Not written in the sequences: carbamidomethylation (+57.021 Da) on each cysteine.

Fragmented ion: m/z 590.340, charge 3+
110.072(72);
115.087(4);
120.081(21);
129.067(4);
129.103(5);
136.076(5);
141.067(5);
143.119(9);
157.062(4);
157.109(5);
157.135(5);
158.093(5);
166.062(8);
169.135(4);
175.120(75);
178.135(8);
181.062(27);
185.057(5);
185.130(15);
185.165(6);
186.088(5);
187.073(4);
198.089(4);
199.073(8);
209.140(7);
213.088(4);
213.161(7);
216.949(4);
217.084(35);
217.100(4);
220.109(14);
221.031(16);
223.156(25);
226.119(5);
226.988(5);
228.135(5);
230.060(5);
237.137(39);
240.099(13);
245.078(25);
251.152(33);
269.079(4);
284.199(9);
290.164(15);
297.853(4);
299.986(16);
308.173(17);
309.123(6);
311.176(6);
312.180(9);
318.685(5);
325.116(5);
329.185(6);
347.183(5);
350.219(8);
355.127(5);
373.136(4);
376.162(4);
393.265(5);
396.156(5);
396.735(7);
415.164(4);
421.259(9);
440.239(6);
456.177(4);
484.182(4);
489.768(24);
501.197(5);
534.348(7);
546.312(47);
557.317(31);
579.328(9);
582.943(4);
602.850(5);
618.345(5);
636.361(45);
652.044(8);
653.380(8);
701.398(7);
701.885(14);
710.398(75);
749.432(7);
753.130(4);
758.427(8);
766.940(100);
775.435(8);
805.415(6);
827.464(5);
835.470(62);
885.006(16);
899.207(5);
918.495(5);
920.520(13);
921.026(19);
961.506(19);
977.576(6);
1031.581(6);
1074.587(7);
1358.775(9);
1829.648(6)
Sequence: VHLNTLLGERPVQHR
Probability: 99%
Elemental formula: C77H129N27O21; Calculated mass: 1767.9856 Da; Intensity explained: 60%; Cleavages seen: 12 of 14; Protein's organism: Homo sapiens; Precursor neutral mass: 1767.998 Da
Ion assignments: 110.072 imm(H), 157.109 y1-H2O, 158.093 y1-NH3, 175.120 y1, 187.073 int(GE), 209.140 a2, 223.156 int(HL-CO), 228.135 int(LN), 237.137 b2, 251.152 int(HL), 284.199 int(LLG), 311.176 int(LNT-H2O), 312.180 y2, 318.685 y5++, 329.185 int(LNT), 350.219 b3, 396.735 y6++, 440.239 y3, 489.768 y8++, 546.312 y9++, 557.317 y14+++, 602.850 y10++, 636.361 y5, 653.380 y11++, 701.398 y12-H2O++, 701.885 y12-NH3++, 710.398 y12++, 758.427 y13-NH3++, 766.940 y13++, 775.435 y6-NH3, 835.470 y14++, 885.006 parent++, 961.506 y8-NH3, 1074.587 y9-NH3

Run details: The specimen is from Homo sapiens. Which fragmentation method? HCD.